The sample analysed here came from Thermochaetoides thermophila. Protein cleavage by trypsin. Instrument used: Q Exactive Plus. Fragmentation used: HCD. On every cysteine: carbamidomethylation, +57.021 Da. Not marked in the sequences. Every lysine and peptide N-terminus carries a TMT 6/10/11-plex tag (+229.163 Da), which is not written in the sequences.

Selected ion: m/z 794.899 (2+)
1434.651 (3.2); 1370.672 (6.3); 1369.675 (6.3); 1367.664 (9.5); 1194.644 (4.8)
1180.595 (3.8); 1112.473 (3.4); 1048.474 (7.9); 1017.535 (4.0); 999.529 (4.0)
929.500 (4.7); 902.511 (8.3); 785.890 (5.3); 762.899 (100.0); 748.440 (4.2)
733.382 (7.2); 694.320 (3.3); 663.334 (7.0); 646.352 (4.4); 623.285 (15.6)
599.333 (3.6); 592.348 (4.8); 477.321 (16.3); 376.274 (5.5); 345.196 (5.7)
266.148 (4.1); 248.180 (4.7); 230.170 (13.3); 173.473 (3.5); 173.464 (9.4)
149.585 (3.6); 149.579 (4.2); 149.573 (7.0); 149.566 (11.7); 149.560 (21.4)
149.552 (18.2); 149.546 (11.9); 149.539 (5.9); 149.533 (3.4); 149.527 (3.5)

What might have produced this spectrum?
DYDAM[Oxidation]GVDTK
Confidence in the match: confident, 99%
Competing matches: none found

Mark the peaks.
230.17 [tag ion] | 345.20 [b1] | 376.27 [y1] | 477.32 [y2] | 592.35 [y3] | 623.29 [b3] | 694.32 [b4] | 748.44 [y5] | 762.90 [precursor-CH4SO 2+] | 785.89 [precursor-H2O 2+] | 902.51 [y7-CH4SO] | 1017.54 [y8-CH4SO] | 1048.47 [b8-CH4SO] | 1112.47 [b8] | 1180.60 [y9-CH4SO]

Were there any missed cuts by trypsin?
There are none.